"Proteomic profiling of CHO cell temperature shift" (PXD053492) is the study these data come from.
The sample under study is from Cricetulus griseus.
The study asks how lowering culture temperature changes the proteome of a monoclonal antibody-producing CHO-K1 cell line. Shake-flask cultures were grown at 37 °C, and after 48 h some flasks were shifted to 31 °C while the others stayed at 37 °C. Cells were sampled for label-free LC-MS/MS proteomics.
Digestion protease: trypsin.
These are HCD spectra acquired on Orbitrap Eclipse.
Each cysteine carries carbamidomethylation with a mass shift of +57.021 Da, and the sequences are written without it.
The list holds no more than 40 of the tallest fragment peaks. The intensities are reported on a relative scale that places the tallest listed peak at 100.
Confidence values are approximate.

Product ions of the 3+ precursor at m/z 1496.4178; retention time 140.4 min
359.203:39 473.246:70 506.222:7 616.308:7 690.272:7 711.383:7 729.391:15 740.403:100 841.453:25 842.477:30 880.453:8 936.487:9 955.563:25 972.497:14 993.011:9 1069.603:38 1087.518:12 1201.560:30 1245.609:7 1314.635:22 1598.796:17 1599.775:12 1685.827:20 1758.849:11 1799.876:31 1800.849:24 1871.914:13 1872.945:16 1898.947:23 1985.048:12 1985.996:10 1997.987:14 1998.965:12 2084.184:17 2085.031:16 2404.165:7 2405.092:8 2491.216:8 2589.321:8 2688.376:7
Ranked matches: {"THLYTLILNPDNSFEILVDQYVVNSGNLLNDMTPAVNPSR": 0.99}
Calculated mass: 4486.2479 Da; Intensity explained: 81%; Cleavages seen: 22 of 39; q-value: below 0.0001; Measured neutral mass: 4486.232 Da
Ion assignments:
y3: 359.203
y4: 473.246
y7: 740.403
y8: 841.453
y9: 972.497
y10: 1087.518
y11: 1201.560
y12: 1314.635
y15: 1598.796
y16: 1685.827
y17: 1799.876
y18: 1898.947
y19: 1997.987
y22: 2404.165
b5: 616.308
b6: 729.391
b7: 842.477
b8: 955.563
b9: 1069.603
b15: 1758.849
b16^2: 936.487
b17: 1985.048
b17^2: 993.011
b21^2: 1245.609
b22: 2589.321
b23: 2688.376
b6-18: 711.383
int. VDQY: 506.222
int. PDNSFE: 690.272